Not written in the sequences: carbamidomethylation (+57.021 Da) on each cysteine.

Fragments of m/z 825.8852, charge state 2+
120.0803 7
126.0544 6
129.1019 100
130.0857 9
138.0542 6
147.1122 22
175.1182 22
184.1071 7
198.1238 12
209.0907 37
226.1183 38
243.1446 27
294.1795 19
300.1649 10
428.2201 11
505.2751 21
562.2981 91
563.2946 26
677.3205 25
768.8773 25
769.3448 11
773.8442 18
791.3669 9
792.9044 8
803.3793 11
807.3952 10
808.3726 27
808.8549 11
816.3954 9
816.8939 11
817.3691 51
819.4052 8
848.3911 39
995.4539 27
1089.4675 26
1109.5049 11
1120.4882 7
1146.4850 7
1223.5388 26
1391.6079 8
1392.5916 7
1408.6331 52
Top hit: NKGQNNFGNDGPNFK - high, 99%
Molecular formula: C70H103N23O24
Mass error: +0.7 ppm
Matched intensity: 71%
Cleavages seen: 12 of 14
Precursor neutral mass: 1649.756 Da
Order not fixed by the main ion series: N1-K2, P12-N13
Peak assignments:
120.0803 7 imm(F)
126.0544 6 unassigned
129.1019 100 y1-18
130.0857 9 y1-17
138.0542 6 unassigned
147.1122 22 y1
175.1182 22 unassigned
184.1071 7 unassigned
198.1238 12 unassigned
209.0907 37 unassigned
226.1183 38 b2-17
243.1446 27 b2
294.1795 19 y2
300.1649 10 b3
428.2201 11 b4
505.2751 21 y4
562.2981 91 y5
563.2946 26 unassigned
677.3205 25 y6
768.8773 25 unassigned
769.3448 11 unassigned
773.8442 18 unassigned
791.3669 9 y7
792.9044 8 unassigned
803.3793 11 b7
807.3952 10 unassigned
808.3726 27 unassigned
808.8549 11 unassigned
816.3954 9 unassigned
816.8939 11 unassigned
817.3691 51 parent-17^2
819.4052 8 unassigned
848.3911 39 y8
995.4539 27 y9
1089.4675 26 b10
1109.5049 11 y10
1120.4882 7 unassigned
1146.4850 7 b11
1223.5388 26 y11
1391.6079 8 y13-17
1392.5916 7 unassigned
1408.6331 52 y13

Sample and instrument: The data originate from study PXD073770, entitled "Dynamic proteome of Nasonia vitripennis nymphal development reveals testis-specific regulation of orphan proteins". In terms of species, the sample is from Nasonia vitripennis. For digestion, trypsin was used. Tandem mass spectra were obtained on Q Exactive HF.